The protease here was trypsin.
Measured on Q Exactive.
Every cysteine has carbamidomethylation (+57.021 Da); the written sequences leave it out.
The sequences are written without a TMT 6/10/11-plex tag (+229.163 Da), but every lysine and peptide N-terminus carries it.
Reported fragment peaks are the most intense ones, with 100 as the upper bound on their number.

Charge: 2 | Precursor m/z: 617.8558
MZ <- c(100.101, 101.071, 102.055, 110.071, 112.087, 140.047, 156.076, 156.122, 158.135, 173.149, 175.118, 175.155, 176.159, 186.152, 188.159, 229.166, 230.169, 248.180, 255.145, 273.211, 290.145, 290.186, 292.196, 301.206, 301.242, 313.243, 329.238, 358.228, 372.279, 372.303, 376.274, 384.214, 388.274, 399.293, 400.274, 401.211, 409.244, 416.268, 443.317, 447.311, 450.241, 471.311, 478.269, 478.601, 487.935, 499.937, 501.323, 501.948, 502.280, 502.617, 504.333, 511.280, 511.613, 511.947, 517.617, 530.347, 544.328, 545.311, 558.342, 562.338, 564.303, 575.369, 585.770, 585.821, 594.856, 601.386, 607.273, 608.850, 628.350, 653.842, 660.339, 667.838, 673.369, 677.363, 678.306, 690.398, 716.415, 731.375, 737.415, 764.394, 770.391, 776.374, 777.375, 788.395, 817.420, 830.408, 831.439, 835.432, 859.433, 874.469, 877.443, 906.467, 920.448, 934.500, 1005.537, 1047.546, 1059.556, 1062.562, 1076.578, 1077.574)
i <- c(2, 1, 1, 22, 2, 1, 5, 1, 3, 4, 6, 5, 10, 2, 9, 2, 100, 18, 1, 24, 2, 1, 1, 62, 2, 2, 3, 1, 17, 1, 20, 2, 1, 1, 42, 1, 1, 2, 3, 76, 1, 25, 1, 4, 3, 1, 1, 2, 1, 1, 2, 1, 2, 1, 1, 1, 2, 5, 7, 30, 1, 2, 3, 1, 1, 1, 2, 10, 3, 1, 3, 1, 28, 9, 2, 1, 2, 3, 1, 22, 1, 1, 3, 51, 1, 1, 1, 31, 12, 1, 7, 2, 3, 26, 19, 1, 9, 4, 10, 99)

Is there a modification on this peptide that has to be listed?
No, there is none to report.

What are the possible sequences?
AVASDDAK (prob. 99%)

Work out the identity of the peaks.
cleaved tag at 230.169 | a1 at 273.211 | b1 at 301.206 | a2 at 372.279 | y1 at 376.274 | b2 at 400.274 | a3 at 443.317 | y2 at 447.311 | b3 at 471.311 | a4 at 530.347 | y3-H2O at 544.328 | y3-NH3 at 545.311 | b4 at 558.342 | y3 at 562.338 | p-H2O++ at 608.850 | y4-NH3 at 660.339 | b5 at 673.369 | y4 at 677.363 | y5 at 764.394 | b6-H2O at 770.391 | b6 at 788.395 | y6-H2O at 817.420 | a7 at 831.439 | y6 at 835.432 | b7 at 859.433 | y7 at 934.500

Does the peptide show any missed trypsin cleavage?
The peptide contains none.

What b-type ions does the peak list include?
b1, b2, b3, b4, b5, b6 and b7.

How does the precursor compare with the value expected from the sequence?
Calculated m/z 617.8558 implies an error of 0.0 ppm.

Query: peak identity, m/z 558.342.
The peak at m/z 558.342 comes from b4, that is, the first 4 residues (AVAS), charge 1+.